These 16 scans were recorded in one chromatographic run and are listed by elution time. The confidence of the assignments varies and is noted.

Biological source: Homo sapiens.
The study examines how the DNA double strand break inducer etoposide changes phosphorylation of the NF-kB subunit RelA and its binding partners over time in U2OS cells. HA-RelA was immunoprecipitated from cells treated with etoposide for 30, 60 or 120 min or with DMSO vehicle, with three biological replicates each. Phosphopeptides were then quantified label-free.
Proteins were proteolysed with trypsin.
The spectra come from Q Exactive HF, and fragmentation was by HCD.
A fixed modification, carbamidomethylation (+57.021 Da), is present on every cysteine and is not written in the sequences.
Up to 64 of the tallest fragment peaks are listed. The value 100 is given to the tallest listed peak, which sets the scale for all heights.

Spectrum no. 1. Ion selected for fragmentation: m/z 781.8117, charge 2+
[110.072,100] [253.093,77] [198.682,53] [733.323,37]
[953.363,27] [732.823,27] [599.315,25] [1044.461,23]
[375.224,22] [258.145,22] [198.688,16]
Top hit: HDS(ph)VENSDSHVEK
Chance of being right: 80%
Alternative assignments: HDSVENS(ph)DSHVEK, 10%
Same sequence; the site is what is uncertain.
Annotation (top candidate):
* 110.07 = imm H
* 253.09 = b2
* 258.15 = y2-H2O
* 375.22 = y3
* 599.32 = y5
* 732.82 = precursor-H3PO4^2
* 733.32 = precursor-H3PO4^2 iso1
* 953.36 = b9-H3PO4
* 1044.46 = y9

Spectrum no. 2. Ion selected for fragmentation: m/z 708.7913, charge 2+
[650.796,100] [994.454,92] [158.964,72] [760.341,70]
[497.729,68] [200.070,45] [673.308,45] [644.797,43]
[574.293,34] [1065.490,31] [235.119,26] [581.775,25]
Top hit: SS(ph)PAPHSGPCPSR
Chance of being right: 70%
Alternative assignments: S(ph)SPAPHSGPCPSR, 15%
Same sequence; the site is what is uncertain.
Annotation (top candidate):
* 235.12 = internal PH
* 497.73 = y9^2
* 581.78 = y11^2
* 673.31 = y6
* 760.34 = y7
* 994.45 = y9
* 1065.49 = y10

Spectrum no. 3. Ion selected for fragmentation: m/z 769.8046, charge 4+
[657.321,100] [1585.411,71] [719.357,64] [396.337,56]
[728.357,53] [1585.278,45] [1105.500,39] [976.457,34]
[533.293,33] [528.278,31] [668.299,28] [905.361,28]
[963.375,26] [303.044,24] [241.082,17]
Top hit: KAQEAEAQS(ph)EDDDEDTEEEQGEEKEK
Chance of being right: 90%
Alternative assignments: none found
Annotation:
* 528.28 = b5
* 533.29 = y4
* 657.32 = b6
* 668.30 = y11^2
* 719.36 = y6
* 728.36 = b7
* 905.36 = y15^2
* 976.46 = y8
* 1105.50 = y9

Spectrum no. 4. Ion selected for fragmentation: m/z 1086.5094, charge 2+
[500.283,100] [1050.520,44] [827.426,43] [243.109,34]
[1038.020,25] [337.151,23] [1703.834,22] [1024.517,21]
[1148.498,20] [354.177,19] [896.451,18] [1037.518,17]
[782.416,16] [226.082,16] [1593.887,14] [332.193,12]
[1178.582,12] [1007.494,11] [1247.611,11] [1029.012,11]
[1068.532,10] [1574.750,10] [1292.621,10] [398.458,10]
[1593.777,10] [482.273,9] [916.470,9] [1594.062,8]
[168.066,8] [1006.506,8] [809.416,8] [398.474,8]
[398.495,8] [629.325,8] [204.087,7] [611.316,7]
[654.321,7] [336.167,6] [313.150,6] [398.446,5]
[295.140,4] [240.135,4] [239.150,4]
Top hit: NQKPSQVNGAPGS(ph)PTEPAGQK
Chance of being right: 99%
Alternative assignments: none found
Annotation:
* 226.08 = b2-NH3
* 243.11 = b2
* 295.14 = internal PSQ-H2O
* 313.15 = internal PSQ
* 332.19 = y3
* 354.18 = b3-NH3
* 500.28 = y5
* 611.32 = y6-H2O
* 629.33 = y6
* 782.42 = b7
* 809.42 = y8-H2O
* 827.43 = y8
* 896.45 = b8
* 916.47 = y19-H3PO4^2
* 1006.51 = b10-H2O
* 1007.49 = b10-NH3
* 1024.52 = b10
* 1037.52 = precursor-H3PO4^2
* 1038.02 = precursor-H3PO4^2 iso1
* 1050.52 = y11-H3PO4
* 1148.50 = y11
* 1178.58 = b12
* 1247.61 = b13-H3PO4
* 1292.62 = y14-H3PO4
* 1574.75 = b16-H3PO4
* 1703.83 = y18-H3PO4

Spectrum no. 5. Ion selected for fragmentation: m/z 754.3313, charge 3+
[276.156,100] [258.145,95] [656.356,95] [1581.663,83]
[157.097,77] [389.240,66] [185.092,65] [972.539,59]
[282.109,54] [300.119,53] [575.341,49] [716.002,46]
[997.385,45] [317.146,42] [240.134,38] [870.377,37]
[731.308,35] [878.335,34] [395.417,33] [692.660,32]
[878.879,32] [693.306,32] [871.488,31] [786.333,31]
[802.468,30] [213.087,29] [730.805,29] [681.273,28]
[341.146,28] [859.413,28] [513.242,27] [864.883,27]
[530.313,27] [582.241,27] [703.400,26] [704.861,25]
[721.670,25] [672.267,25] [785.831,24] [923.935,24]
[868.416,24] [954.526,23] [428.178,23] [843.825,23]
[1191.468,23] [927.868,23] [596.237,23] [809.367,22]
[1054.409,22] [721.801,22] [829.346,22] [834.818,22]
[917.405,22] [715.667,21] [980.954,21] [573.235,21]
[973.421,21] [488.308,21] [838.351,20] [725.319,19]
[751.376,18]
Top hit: SPDQSEHTDGHTS(ph)VQSVIEK
Chance of being right: 95%
Alternative assignments: none found
Annotation:
* 157.10 = a2
* 185.09 = b2
* 213.09 = internal PD
* 258.15 = y2-H2O
* 276.16 = y2
* 282.11 = b3-H2O
* 300.12 = b3
* 341.15 = internal PDQ
* 389.24 = y3
* 428.18 = b4
* 488.31 = y4
* 575.34 = y5
* 596.24 = b11^2
* 681.27 = b13-H3PO4^2
* 703.40 = y6
* 721.67 = precursor-H3PO4^3
* 725.32 = y19^3
* 730.81 = b14-H3PO4^2
* 731.31 = b14-H3PO4^2 iso1
* 802.47 = y7
* 809.37 = y14^2
* 834.82 = b15-H2O^2
* 838.35 = b16-H3PO4^2
* 843.83 = b15^2
* 864.88 = y15-H2O^2
* 868.42 = y16-H3PO4^2
* 871.49 = y8-H3PO4
* 878.34 = b16-H2O^2
* 917.41 = y16^2
* 927.87 = b17-H2O^2
* 972.54 = y9-H3PO4
* 997.39 = b9
* 1054.41 = b10
* 1191.47 = b11

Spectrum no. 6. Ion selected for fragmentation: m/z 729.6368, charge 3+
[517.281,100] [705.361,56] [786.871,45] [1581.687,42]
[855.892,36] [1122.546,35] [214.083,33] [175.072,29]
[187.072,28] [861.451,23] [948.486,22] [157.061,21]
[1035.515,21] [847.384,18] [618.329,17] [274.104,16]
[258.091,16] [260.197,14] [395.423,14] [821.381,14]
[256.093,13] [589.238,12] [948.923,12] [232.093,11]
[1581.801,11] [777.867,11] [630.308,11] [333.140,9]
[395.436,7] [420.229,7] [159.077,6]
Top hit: SSGESS(ph)PSEHSSSGVSTPCLK
Chance of being right: 95%
Alternative assignments: none found
Annotation:
* 157.06 = b2-H2O
* 159.08 = internal GE-CO
* 175.07 = b2
* 187.07 = internal GE
* 214.08 = b3-H2O
* 232.09 = b3
* 256.09 = internal SGE-H2O
* 258.09 = internal PC
* 260.20 = y2
* 274.10 = internal SGE
* 420.23 = y3
* 517.28 = y4
* 618.33 = y5
* 630.31 = y12^2
* 705.36 = y6
* 777.87 = y15-H2O^2
* 786.87 = y15^2
* 821.38 = y16-H3PO4^2
* 861.45 = y8
* 948.49 = y9
* 1035.52 = y10
* 1122.55 = y11

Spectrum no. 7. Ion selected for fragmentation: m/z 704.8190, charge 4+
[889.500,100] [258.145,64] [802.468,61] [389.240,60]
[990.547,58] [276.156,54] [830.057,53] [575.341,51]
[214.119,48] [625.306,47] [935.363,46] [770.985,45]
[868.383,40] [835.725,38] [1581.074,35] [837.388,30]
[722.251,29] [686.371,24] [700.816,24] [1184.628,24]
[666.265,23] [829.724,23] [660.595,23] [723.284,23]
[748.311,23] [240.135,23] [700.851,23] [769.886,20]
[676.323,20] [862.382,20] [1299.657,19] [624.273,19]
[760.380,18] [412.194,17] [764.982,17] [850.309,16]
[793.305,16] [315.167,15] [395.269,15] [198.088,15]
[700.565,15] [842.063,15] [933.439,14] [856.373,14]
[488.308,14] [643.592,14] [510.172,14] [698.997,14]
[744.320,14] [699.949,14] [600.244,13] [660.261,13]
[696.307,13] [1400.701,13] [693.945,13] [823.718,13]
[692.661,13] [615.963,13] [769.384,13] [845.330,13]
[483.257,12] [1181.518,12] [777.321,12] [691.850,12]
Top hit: NVGERS(ph)PDQSEHTDGHTSVQSVIEK
Chance of being right: 99%
Alternative assignments: none found
Annotation:
* 214.12 = b2
* 258.15 = y2-H2O
* 276.16 = y2
* 315.17 = internal SVQ
* 389.24 = y3
* 488.31 = y4
* 510.17 = internal GERS(ph)
* 575.34 = y5
* 625.31 = b6-H3PO4
* 686.37 = y6-NH3
* 691.85 = y13-H2O^2
* 700.57 = precursor-NH3^4
* 700.82 = precursor-NH3^4 iso1
* 700.85 = y13^2
* 723.28 = b6
* 760.38 = y14-H2O^2
* 769.38 = y14^2
* 769.89 = y14^2 iso1
* 802.47 = y7
* 837.39 = b8-H3PO4
* 845.33 = b15^2
* 868.38 = y23^3
* 889.50 = y8
* 935.36 = b8
* 990.55 = y9
* 1181.52 = b11-H3PO4
* 1184.63 = y11
* 1299.66 = y12
* 1400.70 = y13

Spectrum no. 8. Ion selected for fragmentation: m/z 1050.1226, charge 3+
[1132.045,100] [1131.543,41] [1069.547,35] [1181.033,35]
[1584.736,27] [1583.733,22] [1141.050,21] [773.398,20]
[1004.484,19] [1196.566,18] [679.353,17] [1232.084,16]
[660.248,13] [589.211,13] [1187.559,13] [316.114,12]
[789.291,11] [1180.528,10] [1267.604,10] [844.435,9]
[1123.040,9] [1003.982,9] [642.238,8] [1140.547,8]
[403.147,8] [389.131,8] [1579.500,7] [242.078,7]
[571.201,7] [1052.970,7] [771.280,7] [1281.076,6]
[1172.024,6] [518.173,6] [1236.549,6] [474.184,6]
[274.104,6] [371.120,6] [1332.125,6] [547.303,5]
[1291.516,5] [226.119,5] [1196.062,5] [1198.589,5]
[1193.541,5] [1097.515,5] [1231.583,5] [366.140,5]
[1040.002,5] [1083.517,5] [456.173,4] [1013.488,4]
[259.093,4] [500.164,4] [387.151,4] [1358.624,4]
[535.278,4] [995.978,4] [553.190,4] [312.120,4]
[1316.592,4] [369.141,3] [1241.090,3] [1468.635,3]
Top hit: DSGEEAAEPSAPSRT(ph)PQCEPQAPEMLQR
Chance of being right: 45%
Alternative assignments: DSGEEAAEPSAPS(ph)RTPQCEPQAPEMLQR, 45%
Same sequence; the site is what is uncertain.
Annotation (top candidate):
* 226.12 = internal PQ
* 242.08 = b3-H2O
* 259.09 = internal EE
* 274.10 = internal SGE
* 316.11 = internal GEE
* 371.12 = b4-H2O
* 387.15 = internal GEEA
* 389.13 = b4
* 403.15 = internal SGEE
* 500.16 = b5-H2O
* 518.17 = b5
* 535.28 = y9^2
* 547.30 = y4
* 571.20 = b6-H2O
* 589.21 = b6
* 642.24 = b7-H2O
* 660.25 = b7
* 771.28 = b8-H2O
* 773.40 = y6
* 789.29 = b8
* 844.44 = y7
* 1003.98 = y17-H3PO4^2
* 1004.48 = y17-H3PO4^2 iso1
* 1052.97 = y17^2
* 1069.55 = y9
* 1131.54 = y20-H3PO4^2
* 1132.05 = y20-H3PO4^2 iso1
* 1172.02 = y20-NH3^2
* 1180.53 = y20^2
* 1196.06 = y21-H3PO4^2
* 1198.59 = y10
* 1231.58 = y22-H3PO4^2
* 1236.55 = y21-NH3^2
* 1358.62 = y11
* 1583.73 = y13
* 1584.74 = y13 iso1

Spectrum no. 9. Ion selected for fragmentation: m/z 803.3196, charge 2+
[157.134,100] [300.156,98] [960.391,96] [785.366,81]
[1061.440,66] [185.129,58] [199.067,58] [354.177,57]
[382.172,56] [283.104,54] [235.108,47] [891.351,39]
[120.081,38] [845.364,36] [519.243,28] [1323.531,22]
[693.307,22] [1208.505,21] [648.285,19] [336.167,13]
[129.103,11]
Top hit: ALDFTDS(ph)QENEEK
Chance of being right: 99%
Alternative assignments: none found
Annotation:
* 120.08 = imm F
* 129.10 = y1-H2O
* 157.13 = a2
* 185.13 = b2
* 300.16 = b3
* 519.24 = y4
* 648.29 = y5
* 845.36 = y7-H3PO4
* 960.39 = y8-H3PO4
* 1061.44 = y9-H3PO4
* 1208.51 = y10-H3PO4
* 1323.53 = y11-H3PO4

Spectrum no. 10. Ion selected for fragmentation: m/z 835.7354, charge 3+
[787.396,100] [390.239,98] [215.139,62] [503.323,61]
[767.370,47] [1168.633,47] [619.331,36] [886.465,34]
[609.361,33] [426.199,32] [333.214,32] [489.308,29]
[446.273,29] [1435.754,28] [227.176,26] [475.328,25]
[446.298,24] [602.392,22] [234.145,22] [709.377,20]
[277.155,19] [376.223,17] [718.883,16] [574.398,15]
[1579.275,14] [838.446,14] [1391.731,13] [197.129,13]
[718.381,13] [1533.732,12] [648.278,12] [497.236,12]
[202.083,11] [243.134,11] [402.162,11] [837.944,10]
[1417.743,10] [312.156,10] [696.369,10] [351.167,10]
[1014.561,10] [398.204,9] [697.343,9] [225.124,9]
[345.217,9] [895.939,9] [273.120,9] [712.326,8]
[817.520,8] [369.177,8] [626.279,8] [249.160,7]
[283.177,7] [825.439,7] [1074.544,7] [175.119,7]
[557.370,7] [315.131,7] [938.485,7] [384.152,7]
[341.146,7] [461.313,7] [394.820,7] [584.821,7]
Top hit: ELSGGAEAGTVPTS(ph)PGKVPEDSLAR
Chance of being right: 90%
Alternative assignments: none found
Annotation:
* 175.12 = y1
* 197.13 = internal VP
* 202.08 = internal SGG
* 215.14 = a2
* 225.12 = b2-H2O
* 243.13 = b2
* 273.12 = internal SGGA
* 283.18 = internal PGK
* 312.16 = b3-H2O
* 315.13 = internal GGAE
* 369.18 = b4-H2O
* 426.20 = b5-H2O
* 446.27 = y4
* 497.24 = b6-H2O
* 584.82 = y11^2
* 619.33 = y12-H3PO4^2
* 626.28 = b7-H2O
* 648.28 = internal PTS(ph)PGK
* 718.38 = y14-H3PO4^2
* 718.88 = y14-H3PO4^2 iso1
* 767.37 = y14^2
* 787.40 = y7
* 886.47 = y8
* 895.94 = y17^2
* 1014.56 = y9
* 1168.63 = y11
* 1435.75 = y14-H3PO4
* 1533.73 = y14

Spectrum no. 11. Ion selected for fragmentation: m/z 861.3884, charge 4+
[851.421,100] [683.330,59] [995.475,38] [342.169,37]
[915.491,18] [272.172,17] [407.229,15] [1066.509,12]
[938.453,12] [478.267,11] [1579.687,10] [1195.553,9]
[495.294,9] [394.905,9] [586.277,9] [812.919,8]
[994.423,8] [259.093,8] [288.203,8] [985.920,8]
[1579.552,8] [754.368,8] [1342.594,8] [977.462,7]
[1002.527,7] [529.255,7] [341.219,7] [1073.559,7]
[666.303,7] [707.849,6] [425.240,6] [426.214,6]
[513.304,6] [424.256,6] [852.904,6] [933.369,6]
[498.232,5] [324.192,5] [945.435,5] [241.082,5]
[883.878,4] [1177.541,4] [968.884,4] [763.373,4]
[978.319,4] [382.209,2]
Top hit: QVLTAPGS(ph)AGQPRSEDEDSLEEAGSPAPGPCPR
Chance of being right: 35%
Alternative assignments: QVLTAPGSAGQPRS(ph)EDEDSLEEAGSPAPGPCPR, 25%; QVLTAPGSAGQPRSEDEDS(ph)LEEAGSPAPGPCPR, 25%
Same sequence; the site is what is uncertain.
Annotation (top candidate):
* 241.08 = internal EE-H2O
* 259.09 = internal EE
* 272.17 = y2
* 324.19 = b3-NH3
* 341.22 = b3
* 342.17 = y6^2
* 424.26 = b4-H2O
* 425.24 = b4-NH3
* 426.21 = y8^2
* 495.29 = b5-H2O
* 513.30 = b5
* 529.26 = y4
* 586.28 = y5
* 666.30 = y6-NH3
* 683.33 = y6
* 754.37 = y7
* 851.42 = y8
* 938.45 = y9
* 977.46 = y10-H2O
* 994.42 = b19-H2O^2
* 995.48 = y10
* 1066.51 = y11
* 1177.54 = y12-H2O
* 1195.55 = y12

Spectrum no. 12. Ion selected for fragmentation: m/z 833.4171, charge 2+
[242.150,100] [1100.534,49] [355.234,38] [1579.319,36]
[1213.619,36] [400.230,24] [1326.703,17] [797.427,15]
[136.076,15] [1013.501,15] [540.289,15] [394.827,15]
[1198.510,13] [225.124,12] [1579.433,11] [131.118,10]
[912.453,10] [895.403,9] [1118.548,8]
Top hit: IQIISTDSAVAS(ph)PQR
Chance of being right: 98%
Alternative assignments: none found
Annotation:
* 225.12 = b2-NH3
* 242.15 = b2
* 355.23 = b3
* 400.23 = y3
* 540.29 = y5-H3PO4
* 797.43 = y8-H3PO4
* 895.40 = y8
* 1013.50 = y10-H3PO4
* 1100.53 = y11-H3PO4
* 1198.51 = y11
* 1213.62 = y12-H3PO4
* 1326.70 = y13-H3PO4

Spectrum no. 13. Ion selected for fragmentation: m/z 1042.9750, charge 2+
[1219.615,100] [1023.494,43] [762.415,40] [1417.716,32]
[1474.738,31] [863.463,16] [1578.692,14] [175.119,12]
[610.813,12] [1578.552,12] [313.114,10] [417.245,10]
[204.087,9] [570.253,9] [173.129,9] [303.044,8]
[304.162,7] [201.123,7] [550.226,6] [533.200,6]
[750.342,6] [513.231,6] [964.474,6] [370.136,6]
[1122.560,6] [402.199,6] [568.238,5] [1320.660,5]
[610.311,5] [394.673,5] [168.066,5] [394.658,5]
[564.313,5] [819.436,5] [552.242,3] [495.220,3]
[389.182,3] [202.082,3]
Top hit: TVDS(ph)QGPTPVCTPTFLER
Chance of being right: 95%
Alternative assignments: T(ph)VDSQGPTPVCTPTFLER, 5%
Same sequence; the site is what is uncertain.
Annotation (top candidate):
* 173.13 = a2
* 175.12 = y1
* 201.12 = b2
* 304.16 = y2
* 417.25 = y3
* 513.23 = b5-H3PO4
* 564.31 = y4
* 570.25 = b6-H3PO4
* 610.31 = y10^2
* 762.42 = y6
* 863.46 = y7
* 964.47 = b10-H3PO4
* 1023.49 = y8
* 1122.56 = y9
* 1219.62 = y10
* 1320.66 = y11
* 1417.72 = y12
* 1474.74 = y13

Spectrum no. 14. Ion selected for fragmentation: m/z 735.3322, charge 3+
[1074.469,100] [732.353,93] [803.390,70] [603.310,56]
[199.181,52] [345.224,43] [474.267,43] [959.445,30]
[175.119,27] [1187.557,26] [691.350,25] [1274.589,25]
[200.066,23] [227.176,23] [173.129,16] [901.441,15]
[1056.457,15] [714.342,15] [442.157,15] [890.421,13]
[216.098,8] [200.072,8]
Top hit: ILQSQDFSLDS(ph)SAEEEGLR
Chance of being right: 95%
Alternative assignments: none found
Annotation:
* 175.12 = y1
* 199.18 = a2
* 216.10 = internal QS
* 227.18 = b2
* 345.22 = y3
* 474.27 = y4
* 603.31 = y5
* 714.34 = y6-H2O
* 732.35 = y6
* 803.39 = y7
* 890.42 = y8
* 901.44 = b8-H2O
* 959.45 = y9-H3PO4
* 1074.47 = y10-H3PO4
* 1187.56 = y11-H3PO4
* 1274.59 = y12-H3PO4

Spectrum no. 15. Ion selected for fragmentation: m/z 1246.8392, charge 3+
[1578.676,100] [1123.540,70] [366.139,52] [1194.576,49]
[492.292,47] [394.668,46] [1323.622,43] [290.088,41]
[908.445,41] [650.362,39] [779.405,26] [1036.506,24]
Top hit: TETES(ph)EEEEEVALDNEDEEQEASQEESAGFLR
Chance of being right: 50%
Alternative assignments: TET(ph)ESEEEEEVALDNEDEEQEASQEESAGFLR, 20%; T(ph)ETESEEEEEVALDNEDEEQEASQEESAGFLR, 20%
Same sequence; the site is what is uncertain.
Annotation (top candidate):
* 492.29 = y4
* 650.36 = y6
* 779.41 = y7
* 908.45 = y8
* 1036.51 = y9
* 1123.54 = y10
* 1194.58 = y11
* 1323.62 = y12

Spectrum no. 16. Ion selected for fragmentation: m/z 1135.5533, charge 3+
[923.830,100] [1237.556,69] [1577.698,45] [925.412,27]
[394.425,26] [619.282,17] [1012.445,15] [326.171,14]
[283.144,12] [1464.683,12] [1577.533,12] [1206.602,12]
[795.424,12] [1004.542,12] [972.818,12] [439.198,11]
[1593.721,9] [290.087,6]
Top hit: SALPVS(ph)PSISSAPVPVEIENLPQSPGTDQHDR
Chance of being right: 30%
Alternative assignments: SALPVSPSISS(ph)APVPVEIENLPQSPGTDQHDR, 10%; SALPVSPS(ph)ISSAPVPVEIENLPQSPGTDQHDR, 5%; SALPVSPSIS(ph)SAPVPVEIENLPQSPGTDQHDR, 5%
Same sequence; the site is what is uncertain.
Annotation (top candidate):
* 326.17 = internal PVE
* 619.28 = y11^2
* 925.41 = y8
* 1012.45 = y9
* 1237.56 = y11
* 1464.68 = y13
* 1593.72 = y14